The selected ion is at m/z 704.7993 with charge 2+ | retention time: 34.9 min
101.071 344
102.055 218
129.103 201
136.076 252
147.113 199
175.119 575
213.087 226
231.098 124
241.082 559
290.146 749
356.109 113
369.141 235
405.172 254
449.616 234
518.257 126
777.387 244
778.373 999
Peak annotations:
y1 +R 175.119
y2 +D 290.146
y3 +N(deam) 405.172
y4 +L 518.257
y6 +PY 778.373
b2-H2O 241.082
b3-H2O 369.141
a1 102.055
a2 231.098
internal-DP 213.087
Imm-Q 101.071
Imm-Y 136.076
Proposed sequence: EEQEDPYLN(deam)DR, probability 99%
Chemical formula: C58H85N15O26
Calculated monoisotopic mass: 1407.5790 Da
Precursor error: +3.6 ppm
Intensity explained: 82%
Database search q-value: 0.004
Source protein: Fibulin-1 (FBLN1, A0A3Q2GXX5)
Protein positions: 171-181
Neutral mass: 1407.584 Da
Residues the ladder does not order: E1-D5, P6-Y7

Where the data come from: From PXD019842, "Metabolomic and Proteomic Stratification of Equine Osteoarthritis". The sample is from Equus caballus. The sample: material: synovial fluid; extract: ProteoMiner depleted. Cleaved with trypsin. The experiment used Q Exactive as its mass spectrometer.